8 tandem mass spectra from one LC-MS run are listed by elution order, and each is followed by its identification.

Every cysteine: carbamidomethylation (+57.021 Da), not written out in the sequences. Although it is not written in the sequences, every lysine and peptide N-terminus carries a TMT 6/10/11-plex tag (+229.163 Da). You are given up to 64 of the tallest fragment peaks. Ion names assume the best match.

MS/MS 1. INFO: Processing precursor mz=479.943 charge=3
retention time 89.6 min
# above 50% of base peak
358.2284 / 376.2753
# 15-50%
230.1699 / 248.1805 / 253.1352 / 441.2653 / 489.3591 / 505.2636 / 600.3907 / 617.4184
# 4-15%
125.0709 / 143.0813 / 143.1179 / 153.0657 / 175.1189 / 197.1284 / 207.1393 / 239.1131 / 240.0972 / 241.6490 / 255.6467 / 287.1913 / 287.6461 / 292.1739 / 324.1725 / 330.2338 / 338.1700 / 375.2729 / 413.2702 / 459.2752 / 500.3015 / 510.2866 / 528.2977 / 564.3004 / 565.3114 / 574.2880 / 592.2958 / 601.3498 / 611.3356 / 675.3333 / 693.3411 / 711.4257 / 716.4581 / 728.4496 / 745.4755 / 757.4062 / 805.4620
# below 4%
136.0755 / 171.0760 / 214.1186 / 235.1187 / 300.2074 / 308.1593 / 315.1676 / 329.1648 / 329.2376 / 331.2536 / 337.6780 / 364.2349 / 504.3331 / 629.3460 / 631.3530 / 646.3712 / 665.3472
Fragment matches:
376.2753: y(1) +K
489.3591: y(2) +I
617.4184: y(3) +Q
745.4755: y(4) +Q
287.1913: b(1) +G
358.2284: b(2) +A
505.2636: b(3) +M(+15.99)
592.2958: b(4) +S
693.3411: b(5) +T
600.3907: y(3)-NH3
728.4496: y(4)-NH3
441.2653: b(3)-CH4SO
528.2977: b(4)-CH4SO
574.2880: b(4)-H2O
629.3460: b(5)-CH4SO
675.3333: b(5)-H2O
757.4062: b(6)-CH4SO
330.2338: a(2)
564.3004: a(4)
665.3472: a(5)
230.1699: intact tag
Putative peptide: GAM(+15.99)STQQIK [near certain]
Mods: oxidation on M3
Source protein: Alanine--tRNA ligase, cytoplasmic (AARS1, P49588)
Neutral mass: 1436.807 Da

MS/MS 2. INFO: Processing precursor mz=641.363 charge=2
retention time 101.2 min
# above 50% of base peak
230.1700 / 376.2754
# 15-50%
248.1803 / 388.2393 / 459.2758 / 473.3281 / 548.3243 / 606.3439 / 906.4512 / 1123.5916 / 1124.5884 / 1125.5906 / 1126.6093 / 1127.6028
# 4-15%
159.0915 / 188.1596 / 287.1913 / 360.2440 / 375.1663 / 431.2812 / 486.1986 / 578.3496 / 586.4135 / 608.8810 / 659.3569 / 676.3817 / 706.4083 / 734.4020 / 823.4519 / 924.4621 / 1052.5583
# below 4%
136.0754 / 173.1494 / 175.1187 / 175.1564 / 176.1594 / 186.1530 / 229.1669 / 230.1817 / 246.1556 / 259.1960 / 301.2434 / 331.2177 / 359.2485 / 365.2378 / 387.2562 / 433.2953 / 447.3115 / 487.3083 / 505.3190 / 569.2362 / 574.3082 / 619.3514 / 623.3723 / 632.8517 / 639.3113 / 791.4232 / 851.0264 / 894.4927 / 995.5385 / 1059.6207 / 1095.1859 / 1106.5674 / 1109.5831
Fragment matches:
376.2754: y(1) +K
548.3243: y(3) +GD
676.3817: y(4) +Q
823.4519: y(5) +F
894.4927: y(6) +A
995.5385: y(7) +T
287.1913: b(1) +G
388.2393: b(2) +T
459.2758: b(3) +A
606.3439: b(4) +F
734.4020: b(5) +Q
791.4232: b(6) +G
906.4512: b(7) +D
359.2485: y(1)-NH3
659.3569: y(4)-NH3
259.1960: a(1)
360.2440: a(2)
431.2812: a(3)
578.3496: a(4)
706.4083: a(5)
632.8517: precursor-NH3²⁺
230.1700: intact tag
Putative peptide: GTAFQGDK [near certain]
Mods: only the fixed ones
Source protein: Prolyl endopeptidase FAP (FAP, Q12884)
Neutral mass: 1280.711 Da

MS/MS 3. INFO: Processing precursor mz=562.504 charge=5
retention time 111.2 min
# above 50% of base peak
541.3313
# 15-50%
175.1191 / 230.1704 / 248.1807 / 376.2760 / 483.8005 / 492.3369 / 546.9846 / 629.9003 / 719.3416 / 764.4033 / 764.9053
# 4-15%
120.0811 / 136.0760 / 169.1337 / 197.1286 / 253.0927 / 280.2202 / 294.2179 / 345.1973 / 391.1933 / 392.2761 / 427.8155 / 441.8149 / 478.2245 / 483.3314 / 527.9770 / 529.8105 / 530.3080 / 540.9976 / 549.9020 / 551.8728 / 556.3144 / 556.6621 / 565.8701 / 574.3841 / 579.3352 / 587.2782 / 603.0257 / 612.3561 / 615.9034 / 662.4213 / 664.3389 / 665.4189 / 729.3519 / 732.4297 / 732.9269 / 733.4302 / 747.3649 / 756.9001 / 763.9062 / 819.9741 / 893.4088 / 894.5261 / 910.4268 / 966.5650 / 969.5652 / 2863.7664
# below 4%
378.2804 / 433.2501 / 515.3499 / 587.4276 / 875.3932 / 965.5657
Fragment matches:
175.1191: y(1) +R
391.1933: y(3) +TD
478.2245: y(4) +S
587.4276: b(1) +K
294.2179: b(1)²⁺
392.2761: b(3)²⁺ +PV
441.8149: b(4)²⁺ +V
492.3369: b(5)²⁺ +T
565.8701: b(6)²⁺ +F
629.9003: b(7)²⁺ +Q
665.4189: b(8)²⁺ +A
527.9770: b(10)³⁺ +HD
819.9741: b(11)²⁺ +G
546.9846: b(11)³⁺
579.3352: b(12)³⁺ +P
612.3561: b(13)³⁺ +V
747.3649: y(7)-CH4SO
910.4268: y(8)-CH4SO
483.3314: b(5)-H2O²⁺
120.0811: Imm-F
136.0760: Imm-Y
230.1704: intact tag
Putative peptide: KPVVTFQAHDGPVYSM(+15.99)VSTDR [very likely]
Mods: oxidation on M16
Source protein: THO complex subunit 6 (THOC6, Q86W42)
Neutral mass: 2807.484 Da

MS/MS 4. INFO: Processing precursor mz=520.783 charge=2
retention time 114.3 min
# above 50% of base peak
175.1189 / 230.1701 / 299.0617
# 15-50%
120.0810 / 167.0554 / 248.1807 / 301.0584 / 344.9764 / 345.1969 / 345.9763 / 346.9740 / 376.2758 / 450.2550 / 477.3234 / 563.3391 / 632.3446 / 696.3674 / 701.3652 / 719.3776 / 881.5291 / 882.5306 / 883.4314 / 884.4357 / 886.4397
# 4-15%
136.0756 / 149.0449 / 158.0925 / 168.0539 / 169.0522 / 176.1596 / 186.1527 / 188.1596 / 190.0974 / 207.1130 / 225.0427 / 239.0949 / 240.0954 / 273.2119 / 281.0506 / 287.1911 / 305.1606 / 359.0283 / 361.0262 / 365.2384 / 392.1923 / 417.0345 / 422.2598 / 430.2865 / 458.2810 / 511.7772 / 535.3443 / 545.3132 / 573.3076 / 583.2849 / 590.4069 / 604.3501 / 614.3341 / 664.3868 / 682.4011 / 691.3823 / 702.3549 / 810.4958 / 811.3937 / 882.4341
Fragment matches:
175.1189: y(1) +R
583.2849: y(5)
696.3674: y(6) +L
345.1969: b(1) +D
458.2810: b(2) +L
545.3132: b(3) +S
632.3446: b(4) +S
719.3776: b(5) +S
158.0925: y(1)-NH3
305.1606: y(2)-NH3
392.1923: y(3)-NH3
614.3341: b(4)-H2O
701.3652: b(5)-H2O
430.2865: a(2)
604.3501: a(4)
691.3823: a(5)
511.7772: precursor-H2O²⁺
120.0810: Imm-F
230.1701: intact tag
Putative peptide: DLSSSFR [near certain]
Mods: only the fixed ones
Source protein: MICAL-like protein 1 (MICALL1, Q8N3F8)
Neutral mass: 1039.551 Da

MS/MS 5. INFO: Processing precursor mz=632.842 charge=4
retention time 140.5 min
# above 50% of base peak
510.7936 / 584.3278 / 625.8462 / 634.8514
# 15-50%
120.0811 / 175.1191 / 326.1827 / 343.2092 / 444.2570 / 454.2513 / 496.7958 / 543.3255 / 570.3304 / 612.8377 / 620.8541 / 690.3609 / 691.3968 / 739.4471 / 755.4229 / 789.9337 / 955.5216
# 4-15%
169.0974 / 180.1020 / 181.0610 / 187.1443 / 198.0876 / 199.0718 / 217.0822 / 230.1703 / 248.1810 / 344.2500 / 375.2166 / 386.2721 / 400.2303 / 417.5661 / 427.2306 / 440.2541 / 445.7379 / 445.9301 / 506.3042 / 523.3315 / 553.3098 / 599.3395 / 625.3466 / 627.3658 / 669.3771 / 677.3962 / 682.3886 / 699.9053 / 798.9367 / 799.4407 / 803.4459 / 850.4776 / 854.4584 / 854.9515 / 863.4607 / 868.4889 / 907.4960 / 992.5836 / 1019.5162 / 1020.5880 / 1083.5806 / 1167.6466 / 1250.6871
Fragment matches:
175.1191: y(1) +R
343.2092: y(3) +PA
444.2570: y(4) +T
543.3255: y(5) +V
690.3609: y(6) +M(+15.99)
803.4459: y(7) +L
1019.5162: y(9) +SE
386.2721: b(1) +R
523.3315: b(2) +H
375.2166: b(4)²⁺ +PE
850.4776: b(5) +T
907.4960: b(6) +G
454.2513: b(6)²⁺
1020.5880: b(7) +L
510.7936: b(7)²⁺
1167.6466: b(8) +F
584.3278: b(8)²⁺
634.8514: b(9)²⁺ +T
691.3968: b(10)²⁺ +L
755.4229: b(11)²⁺ +Q
798.9367: b(12)²⁺ +S
863.4607: b(13)²⁺ +E
326.1827: y(3)-NH3
427.2306: y(4)-NH3
739.4471: y(7)-CH4SO
868.4889: y(8)-CH4SO
955.5216: y(9)-CH4SO
1083.5806: y(10)-CH4SO
506.3042: b(2)-NH3
445.7379: b(6)-NH3²⁺
1250.6871: b(9)-H2O
625.8462: b(9)-H2O²⁺
682.3886: b(10)-H2O²⁺
789.9337: b(12)-H2O²⁺
854.4584: b(13)-H2O²⁺
854.9515: b(13)-NH3²⁺
992.5836: a(7)
169.0974: PA internal
199.0718: SE-H2O internal
217.0822: SE internal
120.0811: Imm-F
230.1703: intact tag
799.4407: b(12)²⁺ isotope
Putative peptide: RHPETGLFTLQSELM(+15.99)VTPAR [near certain]
Mods: oxidation on M15
Source protein: Advanced glycosylation end product-specific receptor (AGER, Q15109)
Neutral mass: 2527.339 Da

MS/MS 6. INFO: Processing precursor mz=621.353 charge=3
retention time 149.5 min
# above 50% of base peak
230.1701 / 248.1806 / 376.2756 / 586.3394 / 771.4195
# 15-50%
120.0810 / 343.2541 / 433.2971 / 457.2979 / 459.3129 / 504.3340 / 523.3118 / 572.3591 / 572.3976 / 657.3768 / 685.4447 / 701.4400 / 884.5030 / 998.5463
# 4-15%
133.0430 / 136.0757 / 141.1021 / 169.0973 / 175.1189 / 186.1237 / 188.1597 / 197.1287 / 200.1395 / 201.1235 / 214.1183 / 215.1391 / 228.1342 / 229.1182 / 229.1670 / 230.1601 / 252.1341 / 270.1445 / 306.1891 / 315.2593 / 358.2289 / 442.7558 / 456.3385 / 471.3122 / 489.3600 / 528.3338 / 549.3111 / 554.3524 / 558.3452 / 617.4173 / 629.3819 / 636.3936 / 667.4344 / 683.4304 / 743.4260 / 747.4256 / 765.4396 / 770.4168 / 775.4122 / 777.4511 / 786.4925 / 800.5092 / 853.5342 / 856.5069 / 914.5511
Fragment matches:
376.2756: y(1) +K
523.3118: y(2) +M(+15.99)
636.3936: y(3) +L
765.4396: y(4) +E
343.2541: b(1) +L
457.2979: b(2) +N
586.3394: b(3) +E
657.3768: b(4) +A
771.4195: b(5) +N
884.5030: b(6) +L
998.5463: b(7) +N
459.3129: y(2)-CH4SO
572.3976: y(3)-CH4SO
701.4400: y(4)-CH4SO
747.4256: y(4)-H2O
800.5092: y(5)-CH4SO
914.5511: y(6)-CH4SO
315.2593: a(1)
558.3452: a(3)
629.3819: a(4)
743.4260: a(5)
856.5069: a(6)
230.1701: intact tag
Putative peptide: LNEANLNVELM(+15.99)K [near certain]
Mods: oxidation on M11
Source protein: N-terminal kinase-like protein (SCYL1, Q96KG9)
Neutral mass: 1861.037 Da

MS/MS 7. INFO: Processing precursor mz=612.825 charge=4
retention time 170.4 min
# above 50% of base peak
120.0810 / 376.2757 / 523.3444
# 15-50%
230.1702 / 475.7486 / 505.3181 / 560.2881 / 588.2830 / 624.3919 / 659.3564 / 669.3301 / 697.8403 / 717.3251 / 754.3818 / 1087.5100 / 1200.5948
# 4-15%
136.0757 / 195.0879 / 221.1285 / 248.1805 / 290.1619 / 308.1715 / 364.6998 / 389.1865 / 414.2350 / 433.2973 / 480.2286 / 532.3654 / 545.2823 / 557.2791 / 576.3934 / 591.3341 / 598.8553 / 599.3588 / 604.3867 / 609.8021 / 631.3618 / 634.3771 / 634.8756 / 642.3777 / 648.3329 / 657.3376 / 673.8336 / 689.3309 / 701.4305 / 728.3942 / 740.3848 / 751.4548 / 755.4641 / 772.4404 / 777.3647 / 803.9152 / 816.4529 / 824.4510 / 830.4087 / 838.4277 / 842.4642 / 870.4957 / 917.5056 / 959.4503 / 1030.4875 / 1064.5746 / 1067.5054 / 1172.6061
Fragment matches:
376.2757: y(1) +K
523.3444: y(2) +F
624.3919: y(3) +T
842.4642: y(5) +SM
659.3564: y(16)³⁺
588.2830: b(3) +END
717.3251: b(4) +E
830.4087: b(5) +I
959.4503: b(6) +E
1030.4875: b(7) +A
1087.5100: b(8) +G
1200.5948: b(9) +I
669.3301: b(10)²⁺ +H
697.8403: b(11)²⁺ +G
754.3818: b(12)²⁺ +L
803.9152: b(13)²⁺ +V
824.4510: y(5)-H2O
689.3309: b(11)-NH3²⁺
838.4277: b(14)-H2O²⁺
560.2881: a(3)
1172.6061: a(9)
195.0879: HG internal
308.1715: GIH internal
120.0810: Imm-F
230.1702: intact tag
Putative peptide: ENDEIEAGIHGLVSMTFK [near certain]
Mods: only the fixed ones
Source protein: Oxaloacetate tautomerase FAHD1, mitochondrial (FAHD1, Q6P587)
Neutral mass: 2447.271 Da

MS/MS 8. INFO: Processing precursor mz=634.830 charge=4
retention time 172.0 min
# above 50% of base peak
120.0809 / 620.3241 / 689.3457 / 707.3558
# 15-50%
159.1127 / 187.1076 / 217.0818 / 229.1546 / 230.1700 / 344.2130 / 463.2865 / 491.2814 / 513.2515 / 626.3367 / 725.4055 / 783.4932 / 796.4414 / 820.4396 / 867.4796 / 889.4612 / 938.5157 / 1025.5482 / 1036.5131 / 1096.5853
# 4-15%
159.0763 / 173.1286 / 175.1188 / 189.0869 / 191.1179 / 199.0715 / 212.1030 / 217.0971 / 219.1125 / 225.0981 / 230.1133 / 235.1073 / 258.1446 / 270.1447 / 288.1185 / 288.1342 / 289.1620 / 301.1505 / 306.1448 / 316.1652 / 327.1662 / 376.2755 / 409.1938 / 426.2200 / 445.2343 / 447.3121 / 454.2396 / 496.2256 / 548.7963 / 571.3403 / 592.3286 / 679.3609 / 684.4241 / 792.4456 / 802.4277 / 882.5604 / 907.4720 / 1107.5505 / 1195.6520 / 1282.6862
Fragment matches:
175.1188: y(1) +R
289.1620: y(2) +N
426.2200: y(3) +H
513.2515: y(4) +S
626.3367: y(5) +L
725.4055: y(6) +V
796.4414: y(7) +A
867.4796: y(8) +A
938.5157: y(9) +A
1025.5482: y(10) +S
1096.5853: y(11) +A
548.7963: y(11)²⁺
1195.6520: y(12) +V
1282.6862: y(13) +S
344.2130: b(1) +N
491.2814: b(2) +F
620.3241: b(3) +E
707.3558: b(4) +S
820.4396: b(5) +L
907.4720: b(6) +S
1036.5131: b(7) +E
1107.5505: b(8) +A
409.1938: y(3)-NH3
496.2256: y(4)-NH3
689.3457: b(4)-H2O
802.4277: b(5)-H2O
889.4612: b(6)-H2O
463.2865: a(2)
592.3286: a(3)
679.3609: a(4)
792.4456: a(5)
159.0763: AS internal
159.1127: SV-CO internal
187.1076: SV internal
189.0869: ES-CO internal
191.1179: AF-CO internal
199.0715: ES-H2O internal
212.1030: ASA-H2O internal
217.0818: ES internal
217.0971: FS-H2O internal
219.1125: AF internal
225.0981: SH internal
230.1133: ASA internal
235.1073: FS internal
258.1446: SVA internal
288.1185: SEA internal
288.1342: AFS-H2O internal
301.1505: ASAA internal
306.1448: AFS internal
120.0809: Imm-F
230.1700: intact tag
Putative peptide: NFESLSEAFSVASAAAVLSHNR [near certain]
Mods: only the fixed ones
Source protein: Dolichyl-diphosphooligosaccharide--protein glycosyltransferase subunit 2 (RPN2, P04844)
Neutral mass: 2535.291 Da

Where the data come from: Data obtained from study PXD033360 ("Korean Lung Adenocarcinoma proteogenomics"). The origin of the sample is Homo sapiens. Recorded for this sample: material: lung tissue; clinical group: never-smoker lung adenocarcinoma without EGFR or ALK alteration; extract: tryptic peptides, high-pH reversed-phase fraction, global proteome; fraction: 19. For digestion, trypsin was used. Fragment spectra were generated by HCD and measured on Q Exactive.